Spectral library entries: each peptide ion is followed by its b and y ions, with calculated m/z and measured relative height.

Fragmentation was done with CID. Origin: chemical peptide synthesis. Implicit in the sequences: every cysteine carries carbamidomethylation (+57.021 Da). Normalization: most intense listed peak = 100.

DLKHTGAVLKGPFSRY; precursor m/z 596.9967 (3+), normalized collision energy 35
1. peak 1295.71 I=1 (y12)
2. peak 1194.66 I=1 (y11)
3. peak 1137.64 I=1 (y10)
4. peak 1120.65 I=1 (b11)
5. peak 1066.60 I=1 (y9)
6. peak 1063.63 I=2 (b10)
7. peak 967.54 I=3 (y8)
8. peak 935.53 I=18 (b9)
9. peak 854.45 I=12 (y7)
10. peak 837.48 I=1 (y15²⁺)
11. peak 822.45 I=9 (b8)
12. peak 804.45 I=71 (b15²⁺)
13. peak 780.94 I=12 (y14²⁺)
14. peak 726.40 I=76 (b14²⁺)
15. peak 726.36 I=76 (y6)
16. peak 723.38 I=16 (b7)
17. peak 716.89 I=100 (y13²⁺)
18. peak 682.89 I=1 (b13²⁺)
19. peak 669.34 I=19 (y5)
20. peak 652.34 I=3 (b6)
21. peak 648.36 I=27 (y12²⁺)
22. peak 609.35 I=1 (b12²⁺)
23. peak 597.84 I=1 (y11²⁺)
24. peak 572.28 I=4 (y4)
25. peak 569.32 I=7 (y10²⁺)
26. peak 560.83 I=14 (b11²⁺)
27. peak 533.81 I=4 (y9²⁺)
28. peak 532.32 I=24 (b10²⁺)
29. peak 494.27 I=2 (b4)
30. peak 484.27 I=6 (y8²⁺)
31. peak 468.27 I=8 (b9²⁺)
32. peak 427.73 I=17 (y7²⁺)
33. peak 425.21 I=3 (y3)
34. peak 411.73 I=7 (b8²⁺)
35. peak 363.68 I=15 (y6²⁺)
36. peak 362.19 I=1 (b7²⁺)
37. peak 357.21 I=3 (b3)
38. peak 338.18 I=1 (y2)
39. peak 335.17 I=3 (y5²⁺)
40. peak 229.12 I=1 (b2)
41. peak 213.11 I=1 (y3²⁺)
42. peak 182.08 I=5 (y1)
43. peak 179.11 I=1 (b3²⁺)

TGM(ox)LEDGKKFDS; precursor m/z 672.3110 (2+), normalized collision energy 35
1. peak 1242.57 I=1 (y11)
2. peak 1238.57 I=1 (b11)
3. peak 1185.55 I=1 (y10)
4. peak 1123.55 I=1 (b10)
5. peak 1038.51 I=13 (y9)
6. peak 976.48 I=11 (b9)
7. peak 925.43 I=14 (y8)
8. peak 848.38 I=6 (b8)
9. peak 796.38 I=22 (y7)
10. peak 720.29 I=1 (b7)
11. peak 681.36 I=20 (y6)
12. peak 663.27 I=55 (b6)
13. peak 624.34 I=2 (y5)
14. peak 621.79 I=10 (y11²⁺)
15. peak 619.79 I=100 (b11²⁺)
16. peak 593.28 I=13 (y10²⁺)
17. peak 562.28 I=25 (b10²⁺)
18. peak 548.24 I=10 (b5)
19. peak 519.76 I=2 (y9²⁺)
20. peak 496.24 I=17 (y4)
21. peak 488.74 I=4 (b9²⁺)
22. peak 463.22 I=1 (y8²⁺)
23. peak 419.20 I=6 (b4)
24. peak 368.15 I=3 (y3)
25. peak 306.11 I=9 (b3)
26. peak 221.08 I=1 (y2)

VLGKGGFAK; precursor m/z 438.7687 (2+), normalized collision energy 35
1. peak 777.46 I=6 (y8)
2. peak 730.42 I=10 (b8)
3. peak 664.38 I=100 (y7)
4. peak 659.39 I=2 (b7)
5. peak 607.36 I=3 (y6)
6. peak 512.32 I=1 (b6)
7. peak 479.26 I=20 (y5)
8. peak 455.30 I=1 (b5)
9. peak 422.24 I=3 (y4)
10. peak 398.28 I=1 (b4)
11. peak 389.23 I=55 (y8²⁺)
12. peak 365.22 I=1 (y3)
13. peak 332.69 I=28 (y7²⁺)
14. peak 330.20 I=1 (b7²⁺)
15. peak 304.18 I=1 (y6²⁺)
16. peak 270.18 I=1 (b3)
17. peak 240.13 I=1 (y5²⁺)
18. peak 228.15 I=1 (b5²⁺)
19. peak 218.15 I=1 (y2)
20. peak 213.16 I=18 (b2)
21. peak 211.62 I=1 (y4²⁺)
22. peak 147.11 I=3 (y1)

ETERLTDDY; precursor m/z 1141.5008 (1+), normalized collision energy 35
1. peak 1012.46 I=11 (y8)
2. peak 960.43 I=100 (b8)
3. peak 911.41 I=1 (y7)
4. peak 845.40 I=90 (b7)
5. peak 782.37 I=11 (y6)
6. peak 730.37 I=3 (b6)
7. peak 629.33 I=1 (b5)
8. peak 626.27 I=1 (y5)
9. peak 516.24 I=4 (b4)
10. peak 513.18 I=1 (y4)
11. peak 412.14 I=1 (y3)
12. peak 360.14 I=1 (b3)

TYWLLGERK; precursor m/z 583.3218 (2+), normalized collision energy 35
1. peak 1019.53 I=15 (b8)
2. peak 901.53 I=42 (y7)
3. peak 863.43 I=6 (b7)
4. peak 734.39 I=8 (b6)
5. peak 715.45 I=45 (y6)
6. peak 677.37 I=10 (b5)
7. peak 602.36 I=53 (y5)
8. peak 564.28 I=50 (b4)
9. peak 532.80 I=23 (y8²⁺)
10. peak 510.27 I=15 (b8²⁺)
11. peak 489.28 I=66 (y4)
12. peak 451.27 I=100 (y7²⁺)
13. peak 451.20 I=100 (b3)
14. peak 432.26 I=11 (y3)
15. peak 358.23 I=4 (y6²⁺)
16. peak 303.21 I=17 (y2)
17. peak 265.12 I=11 (b2)
18. peak 245.14 I=3 (y4²⁺)

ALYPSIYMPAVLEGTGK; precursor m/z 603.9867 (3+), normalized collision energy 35
1. peak 1319.71 I=1 (b12)
2. peak 1206.62 I=3 (b11)
3. peak 1165.59 I=1 (y11)
4. peak 1107.55 I=4 (b10)
5. peak 1036.52 I=1 (b9)
6. peak 1002.53 I=1 (y10)
7. peak 939.46 I=13 (b8)
8. peak 871.49 I=13 (y9)
9. peak 813.42 I=100 (y15²⁺)
10. peak 808.42 I=15 (b7)
11. peak 774.44 I=3 (y8)
12. peak 731.88 I=84 (y14²⁺)
13. peak 703.40 I=3 (y7)
14. peak 683.36 I=2 (y13²⁺)
15. peak 645.36 I=4 (b6)
16. peak 639.84 I=1 (y12²⁺)
17. peak 604.33 I=1 (y6)
18. peak 583.30 I=5 (y11²⁺)
19. peak 501.77 I=3 (y10²⁺)
20. peak 491.25 I=8 (y5)
21. peak 445.24 I=3 (b4)
22. peak 436.25 I=17 (y9²⁺)
23. peak 362.20 I=5 (y4)
24. peak 352.20 I=1 (y7²⁺)
25. peak 348.19 I=24 (b3)
26. peak 305.18 I=1 (y3)
27. peak 246.13 I=1 (y5²⁺)
28. peak 204.13 I=1 (y2)
29. peak 185.13 I=8 (b2)

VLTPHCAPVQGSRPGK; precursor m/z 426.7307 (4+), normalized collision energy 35
1. peak 1293.65 I=1 (y12)
2. peak 996.56 I=1 (y10)
3. peak 975.51 I=1 (b9)
4. peak 925.52 I=1 (y9)
5. peak 876.44 I=1 (b8)
6. peak 828.47 I=1 (y8)
7. peak 779.40 I=1 (b15²⁺)
8. peak 779.39 I=1 (b7)
9. peak 746.38 I=1 (y14²⁺)
10. peak 729.40 I=1 (y7)
11. peak 708.35 I=1 (b6)
12. peak 702.36 I=1 (b13²⁺)
13. peak 695.85 I=1 (y13²⁺)
14. peak 647.33 I=2 (y12²⁺)
15. peak 624.31 I=1 (b12²⁺)
16. peak 601.34 I=4 (y6)
17. peak 580.80 I=1 (b11²⁺)
18. peak 578.80 I=4 (y11²⁺)
19. peak 552.29 I=1 (b10²⁺)
20. peak 548.32 I=1 (b5)
21. peak 544.32 I=1 (y5)
22. peak 535.62 I=13 (y15³⁺)
23. peak 519.94 I=2 (b15³⁺)
24. peak 497.92 I=100 (y14³⁺)
25. peak 488.26 I=1 (b9²⁺)
26. peak 468.58 I=1 (b13³⁺)
27. peak 464.24 I=17 (y13³⁺)
28. peak 463.26 I=16 (y9²⁺)
29. peak 457.29 I=1 (y4)
30. peak 438.72 I=1 (b8²⁺)
31. peak 431.89 I=26 (y12³⁺)
32. peak 414.74 I=3 (y8²⁺)
33. peak 411.26 I=1 (b4)
34. peak 390.20 I=1 (b7²⁺)
35. peak 386.20 I=4 (y11³⁺)
36. peak 365.20 I=2 (y7²⁺)
37. peak 354.68 I=1 (b6²⁺)
38. peak 332.86 I=1 (y10³⁺)
39. peak 314.21 I=1 (b3)
40. peak 309.18 I=2 (y9³⁺)
41. peak 301.19 I=2 (y3)
42. peak 301.17 I=2 (y6²⁺)
43. peak 274.66 I=1 (b5²⁺)
44. peak 243.80 I=1 (y7³⁺)
45. peak 229.15 I=1 (y4²⁺)
46. peak 213.16 I=9 (b2)
47. peak 204.13 I=1 (y2)
48. peak 201.12 I=1 (y6³⁺)
49. peak 182.11 I=1 (y5³⁺)
50. peak 153.10 I=1 (y4³⁺)
51. peak 147.11 I=1 (y1)

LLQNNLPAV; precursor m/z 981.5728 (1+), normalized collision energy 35
1. peak 868.49 I=1 (y8)
2. peak 864.49 I=13 (b8)
3. peak 793.46 I=2 (b7)
4. peak 755.40 I=6 (y7)
5. peak 696.40 I=100 (b6)
6. peak 627.35 I=3 (y6)
7. peak 583.32 I=7 (b5)
8. peak 513.30 I=1 (y5)
9. peak 469.28 I=1 (b4)
10. peak 399.26 I=1 (y4)
11. peak 355.23 I=1 (b3)
12. peak 286.18 I=1 (y3)

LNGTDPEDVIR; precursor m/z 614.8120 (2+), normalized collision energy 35
1. peak 1115.53 I=2 (y10)
2. peak 1054.51 I=3 (b10)
3. peak 1001.49 I=42 (y9)
4. peak 944.47 I=9 (y8)
5. peak 941.42 I=3 (b9)
6. peak 843.42 I=42 (y7)
7. peak 842.35 I=4 (b8)
8. peak 728.39 I=100 (y6)
9. peak 727.33 I=2 (b7)
10. peak 631.34 I=2 (y5)
11. peak 598.28 I=14 (b6)
12. peak 558.27 I=12 (y10²⁺)
13. peak 502.30 I=10 (y4)
14. peak 501.25 I=34 (y9²⁺)
15. peak 501.23 I=34 (b5)
16. peak 472.74 I=2 (y8²⁺)
17. peak 422.21 I=1 (y7²⁺)
18. peak 387.27 I=8 (y3)
19. peak 386.20 I=4 (b4)
20. peak 364.70 I=2 (y6²⁺)
21. peak 316.17 I=1 (y5²⁺)
22. peak 288.20 I=5 (y2)
23. peak 285.16 I=3 (b3)
24. peak 228.13 I=9 (b2)
25. peak 175.12 I=1 (y1)

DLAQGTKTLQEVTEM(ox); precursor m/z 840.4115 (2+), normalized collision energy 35
1. peak 1514.77 I=15 (b14)
2. peak 1451.70 I=1 (y13)
3. peak 1385.73 I=24 (b13)
4. peak 1380.67 I=1 (y12)
5. peak 1284.68 I=100 (b12)
6. peak 1252.61 I=11 (y11)
7. peak 1195.59 I=3 (y10)
8. peak 1185.61 I=25 (b11)
9. peak 1094.54 I=7 (y9)
10. peak 1056.57 I=37 (b10)
11. peak 966.44 I=15 (y8)
12. peak 928.51 I=19 (b9)
13. peak 865.40 I=6 (y7)
14. peak 815.43 I=6 (b8)
15. peak 782.90 I=12 (y14²⁺)
16. peak 757.89 I=22 (b14²⁺)
17. peak 752.31 I=21 (y6)
18. peak 726.36 I=13 (y13²⁺)
19. peak 714.38 I=9 (b7)
20. peak 693.37 I=6 (b13²⁺)
21. peak 690.84 I=10 (y12²⁺)
22. peak 642.84 I=10 (b12²⁺)
23. peak 626.81 I=3 (y11²⁺)
24. peak 624.25 I=17 (y5)
25. peak 598.30 I=1 (y10²⁺)
26. peak 593.31 I=7 (b11²⁺)
27. peak 586.28 I=7 (b6)
28. peak 495.21 I=12 (y4)
29. peak 485.24 I=1 (b5)
30. peak 428.21 I=2 (b4)
31. peak 408.22 I=1 (b8²⁺)
32. peak 396.14 I=42 (y3)
33. peak 300.16 I=3 (b3)
34. peak 295.10 I=8 (y2)

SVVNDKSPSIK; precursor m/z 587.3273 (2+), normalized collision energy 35
1. peak 1027.54 I=10 (b10)
2. peak 987.55 I=19 (y9)
3. peak 914.46 I=5 (b9)
4. peak 888.48 I=26 (y8)
5. peak 827.43 I=1 (b8)
6. peak 774.44 I=14 (y7)
7. peak 730.37 I=9 (b7)
8. peak 659.41 I=22 (y6)
9. peak 643.34 I=3 (b6)
10. peak 543.81 I=4 (y10²⁺)
11. peak 531.31 I=19 (y5)
12. peak 515.25 I=9 (b5)
13. peak 514.27 I=2 (b10²⁺)
14. peak 494.28 I=100 (y9²⁺)
15. peak 444.74 I=29 (y8²⁺)
16. peak 444.28 I=29 (y4)
17. peak 414.22 I=1 (b8²⁺)
18. peak 400.22 I=1 (b4)
19. peak 387.72 I=1 (y7²⁺)
20. peak 365.69 I=1 (b7²⁺)
21. peak 347.23 I=2 (y3)
22. peak 330.21 I=2 (y6²⁺)
23. peak 322.17 I=1 (b6²⁺)
24. peak 286.18 I=4 (b3)
25. peak 266.16 I=1 (y5²⁺)
26. peak 260.20 I=2 (y2)
27. peak 187.11 I=7 (b2)

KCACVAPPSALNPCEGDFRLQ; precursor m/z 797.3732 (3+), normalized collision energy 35
1. peak 1700.81 I=1 (y15)
2. peak 1603.75 I=1 (y14)
3. peak 1506.70 I=1 (y13)
4. peak 1419.67 I=1 (y12)
5. peak 1366.66 I=2 (b13)
6. peak 1348.63 I=3 (y11)
7. peak 1269.61 I=32 (b12)
8. peak 1235.55 I=18 (y10)
9. peak 1155.56 I=12 (b11)
10. peak 1131.51 I=7 (y20²⁺)
11. peak 1122.52 I=90 (b20²⁺)
12. peak 1121.50 I=83 (y9)
13. peak 1065.98 I=19 (b19²⁺)
14. peak 1051.49 I=5 (y19²⁺)
15. peak 1042.48 I=14 (b10)
16. peak 1024.45 I=12 (y8)
17. peak 1015.97 I=5 (y18²⁺)
18. peak 987.93 I=12 (b18²⁺)
19. peak 971.44 I=8 (b9)
20. peak 914.39 I=13 (b17²⁺)
21. peak 886.43 I=16 (y16²⁺)
22. peak 884.41 I=4 (b8)
23. peak 864.42 I=14 (y7)
24. peak 856.88 I=4 (b16²⁺)
25. peak 850.91 I=73 (y15²⁺)
26. peak 828.37 I=10 (b15²⁺)
27. peak 802.38 I=2 (y14²⁺)
28. peak 787.36 I=12 (b7)
29. peak 763.85 I=5 (b14²⁺)
30. peak 735.38 I=32 (y6)
31. peak 710.34 I=14 (y12²⁺)
32. peak 690.31 I=65 (b6)
33. peak 678.36 I=8 (y5)
34. peak 635.31 I=57 (b12²⁺)
35. peak 619.27 I=17 (b5)
36. peak 618.28 I=27 (y10²⁺)
37. peak 578.29 I=21 (b11²⁺)
38. peak 563.33 I=20 (y4)
39. peak 561.26 I=100 (y9²⁺)
40. peak 521.74 I=9 (b10²⁺)
41. peak 520.20 I=6 (b4)
42. peak 512.73 I=5 (y8²⁺)
43. peak 486.23 I=3 (b9²⁺)
44. peak 416.26 I=14 (y3)
45. peak 394.18 I=2 (b7²⁺)
46. peak 368.19 I=1 (y6²⁺)
47. peak 360.17 I=2 (b3)
48. peak 310.14 I=1 (b5²⁺)
49. peak 289.13 I=1 (b2)
50. peak 282.17 I=1 (y4²⁺)
51. peak 260.16 I=7 (y2)

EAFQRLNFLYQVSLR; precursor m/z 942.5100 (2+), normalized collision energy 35
1. peak 1709.90 I=8 (b14)
2. peak 1683.93 I=2 (y13)
3. peak 1596.82 I=2 (b13)
4. peak 1536.86 I=1 (y12)
5. peak 1509.78 I=7 (b12)
6. peak 1410.72 I=6 (b11)
7. peak 1408.81 I=1 (y11)
8. peak 1282.66 I=8 (b10)
9. peak 1252.70 I=20 (y10)
10. peak 1139.62 I=15 (y9)
11. peak 1119.59 I=10 (b9)
12. peak 1025.58 I=21 (y8)
13. peak 1006.51 I=6 (b8)
14. peak 878.51 I=100 (y7)
15. peak 877.99 I=100 (y14²⁺)
16. peak 859.44 I=4 (b7)
17. peak 855.45 I=1 (b14²⁺)
18. peak 842.47 I=9 (y13²⁺)
19. peak 798.91 I=1 (b13²⁺)
20. peak 768.94 I=1 (y12²⁺)
21. peak 765.43 I=12 (y6)
22. peak 755.40 I=2 (b12²⁺)
23. peak 745.40 I=3 (b6)
24. peak 705.86 I=2 (b11²⁺)
25. peak 704.91 I=3 (y11²⁺)
26. peak 641.83 I=1 (b10²⁺)
27. peak 632.32 I=6 (b5)
28. peak 602.36 I=7 (y5)
29. peak 570.31 I=1 (y9²⁺)
30. peak 560.30 I=1 (b9²⁺)
31. peak 513.29 I=1 (y8²⁺)
32. peak 476.21 I=1 (b4)
33. peak 474.30 I=4 (y4)
34. peak 430.22 I=1 (b7²⁺)
35. peak 375.24 I=4 (y3)
36. peak 348.16 I=1 (b3)
37. peak 288.20 I=1 (y2)